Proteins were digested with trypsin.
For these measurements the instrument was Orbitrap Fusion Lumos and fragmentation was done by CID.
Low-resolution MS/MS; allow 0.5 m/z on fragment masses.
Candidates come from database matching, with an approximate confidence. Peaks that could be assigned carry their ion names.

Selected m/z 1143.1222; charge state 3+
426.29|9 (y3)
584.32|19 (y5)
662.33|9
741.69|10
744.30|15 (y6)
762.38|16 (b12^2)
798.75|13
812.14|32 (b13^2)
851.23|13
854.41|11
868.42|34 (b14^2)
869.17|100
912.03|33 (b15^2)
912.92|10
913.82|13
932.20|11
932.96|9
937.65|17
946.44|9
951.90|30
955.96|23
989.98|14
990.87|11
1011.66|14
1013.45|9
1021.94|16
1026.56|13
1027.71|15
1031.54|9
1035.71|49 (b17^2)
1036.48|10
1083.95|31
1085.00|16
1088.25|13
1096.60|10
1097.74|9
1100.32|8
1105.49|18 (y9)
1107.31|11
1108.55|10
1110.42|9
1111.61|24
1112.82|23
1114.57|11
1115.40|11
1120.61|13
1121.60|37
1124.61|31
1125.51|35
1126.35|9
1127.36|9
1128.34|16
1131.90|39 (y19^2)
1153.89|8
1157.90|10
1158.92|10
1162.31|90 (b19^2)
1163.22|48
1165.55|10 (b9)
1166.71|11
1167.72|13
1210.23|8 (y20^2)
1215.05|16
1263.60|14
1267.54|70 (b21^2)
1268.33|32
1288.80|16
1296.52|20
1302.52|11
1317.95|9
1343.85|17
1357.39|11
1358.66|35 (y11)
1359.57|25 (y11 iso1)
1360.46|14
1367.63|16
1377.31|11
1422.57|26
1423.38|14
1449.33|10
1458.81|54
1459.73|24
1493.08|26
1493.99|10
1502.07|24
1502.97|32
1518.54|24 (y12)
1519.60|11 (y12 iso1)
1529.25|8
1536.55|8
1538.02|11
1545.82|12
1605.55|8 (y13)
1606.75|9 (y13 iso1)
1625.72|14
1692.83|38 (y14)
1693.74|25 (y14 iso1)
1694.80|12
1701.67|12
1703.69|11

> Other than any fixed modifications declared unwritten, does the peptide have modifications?
Yes, the peptide bears carbamidomethylation on C3, carbamidomethylation on C7, carbamidomethylation on C12, carbamidomethylation on C17, trioxidation on C22, carbamidomethylation on C23, carbamidomethylation on C27 and carbamidomethylation on C28.

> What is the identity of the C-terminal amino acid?
Residue: cysteine (C).

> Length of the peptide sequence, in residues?
It contains 28 residues.

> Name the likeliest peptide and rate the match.
  VSC(+57.02)HTTC(+57.02)YRPTC(+57.02)VISSC(+57.02)PRPLC(+47.98)C(+57.02)ASSC(+57.02)C(+57.02) - 85%

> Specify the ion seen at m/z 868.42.
At m/z 868.42: b14^2, corresponding to the first 14 residues (VSCHTTCYRPTCVI), charge 2+.

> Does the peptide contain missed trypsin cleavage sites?
Missed cleavages: none.

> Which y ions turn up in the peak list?
y3, y5, y6, y9, y11, y12, y13, y14, y19 and y20.

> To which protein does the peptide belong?
Keratin-associated protein 4-9 (KRTAP4-9, Q9BYQ8), residues 183 to 210; the same sequence is also encoded elsewhere (other genes: 1).